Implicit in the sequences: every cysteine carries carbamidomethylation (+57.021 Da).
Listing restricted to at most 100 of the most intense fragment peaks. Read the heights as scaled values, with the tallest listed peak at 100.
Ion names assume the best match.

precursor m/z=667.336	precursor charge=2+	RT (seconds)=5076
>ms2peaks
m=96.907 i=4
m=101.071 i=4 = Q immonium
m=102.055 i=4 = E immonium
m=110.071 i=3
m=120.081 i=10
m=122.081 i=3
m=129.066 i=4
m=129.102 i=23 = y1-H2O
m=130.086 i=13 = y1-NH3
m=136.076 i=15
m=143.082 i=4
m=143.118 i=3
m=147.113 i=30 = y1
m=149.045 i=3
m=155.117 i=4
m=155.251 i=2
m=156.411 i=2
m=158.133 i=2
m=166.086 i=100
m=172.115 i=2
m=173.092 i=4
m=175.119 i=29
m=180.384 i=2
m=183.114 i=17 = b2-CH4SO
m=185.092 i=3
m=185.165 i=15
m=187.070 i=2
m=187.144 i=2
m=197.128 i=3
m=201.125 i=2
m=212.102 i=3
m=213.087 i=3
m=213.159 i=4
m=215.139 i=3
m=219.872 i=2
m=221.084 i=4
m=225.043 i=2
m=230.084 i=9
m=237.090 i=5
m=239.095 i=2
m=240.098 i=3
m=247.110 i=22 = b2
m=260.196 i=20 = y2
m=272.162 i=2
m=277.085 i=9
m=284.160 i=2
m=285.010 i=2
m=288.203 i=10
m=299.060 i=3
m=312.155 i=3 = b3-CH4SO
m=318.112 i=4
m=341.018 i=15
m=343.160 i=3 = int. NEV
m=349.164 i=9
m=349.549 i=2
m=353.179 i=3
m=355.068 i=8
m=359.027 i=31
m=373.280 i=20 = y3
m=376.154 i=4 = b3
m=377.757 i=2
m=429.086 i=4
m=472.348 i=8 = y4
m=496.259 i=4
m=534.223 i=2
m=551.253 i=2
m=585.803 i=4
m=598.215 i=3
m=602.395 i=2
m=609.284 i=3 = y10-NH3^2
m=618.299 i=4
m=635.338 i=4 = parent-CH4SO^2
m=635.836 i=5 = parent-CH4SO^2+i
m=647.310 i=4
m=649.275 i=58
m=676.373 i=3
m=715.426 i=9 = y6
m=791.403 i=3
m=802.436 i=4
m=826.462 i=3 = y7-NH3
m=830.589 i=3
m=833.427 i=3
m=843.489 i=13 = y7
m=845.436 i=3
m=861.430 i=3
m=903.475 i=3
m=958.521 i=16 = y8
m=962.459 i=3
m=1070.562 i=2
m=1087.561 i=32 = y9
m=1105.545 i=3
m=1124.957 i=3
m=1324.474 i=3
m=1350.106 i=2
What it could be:
1. VM(+15.99)EDQNEVLLK [99%]
Backbone bonds with an ion: 8 of 10; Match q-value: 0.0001

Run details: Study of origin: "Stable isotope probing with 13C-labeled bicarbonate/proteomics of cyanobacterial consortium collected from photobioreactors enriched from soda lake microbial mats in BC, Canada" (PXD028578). Stable isotope probing with 13C-bicarbonate combined with metaproteomics was used to follow carbon transfer from the cyanobacterium Candidatus Phormidium alkaliphilum to heterotrophic members of an alkaliphilic soda-lake consortium. Cultures from a stirred photobioreactor received 2% 13C bicarbonate under a 16:8 h light:dark cycle. Samples were taken initially and at the end of each day and night over two days. Sample details: organism: cyanobacterial consortium (Candidatus Phormidium alkaliphilum with heterotrophic bacteria); material: cell pellet; treatment: 13C-bicarbonate (2% 13C); setting: stirred photobioreactor, 16:8 h light:dark. The peptides come from proteins digested with trypsin. Setup: Q Exactive, HCD.